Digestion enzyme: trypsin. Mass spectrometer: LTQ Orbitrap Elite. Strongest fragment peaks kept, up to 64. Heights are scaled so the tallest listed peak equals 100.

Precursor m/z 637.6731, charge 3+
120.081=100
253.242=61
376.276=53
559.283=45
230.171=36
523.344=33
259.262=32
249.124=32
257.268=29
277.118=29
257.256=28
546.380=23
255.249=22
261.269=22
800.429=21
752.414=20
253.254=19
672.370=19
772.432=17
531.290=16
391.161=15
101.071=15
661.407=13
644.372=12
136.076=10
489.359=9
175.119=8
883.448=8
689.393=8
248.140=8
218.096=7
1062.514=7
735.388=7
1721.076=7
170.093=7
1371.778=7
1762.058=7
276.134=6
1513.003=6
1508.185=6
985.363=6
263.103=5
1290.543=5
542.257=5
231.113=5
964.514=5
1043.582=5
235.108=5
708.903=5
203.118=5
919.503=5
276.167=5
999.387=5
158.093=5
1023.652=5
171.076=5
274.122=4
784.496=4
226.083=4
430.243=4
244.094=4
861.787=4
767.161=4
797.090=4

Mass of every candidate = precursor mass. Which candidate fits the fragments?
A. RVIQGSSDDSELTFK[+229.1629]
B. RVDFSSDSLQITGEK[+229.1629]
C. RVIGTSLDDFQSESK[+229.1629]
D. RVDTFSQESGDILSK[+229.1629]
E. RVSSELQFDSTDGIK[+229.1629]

Answer: E
Matched fragment ions of the b and y series: 2 for A, 1 for B, 1 for C, 1 for D and 10 for E.

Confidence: secure, 99%
Peak identities: 101.071 = imm Q | 120.081 = b2-NH3^2+ | 230.171 = cleaved tag | 376.276 = y1 | 391.161 = int(QFD) | 430.243 = b4 | 489.359 = y2 | 531.290 = a5 | 542.257 = b5-NH3 | 546.380 = y3 | 559.283 = b5 | 644.372 = a6 | 661.407 = y4 | 672.370 = b6 | 772.432 = a7 | 800.429 = b7 | 964.514 = y7 | 1062.514 = b9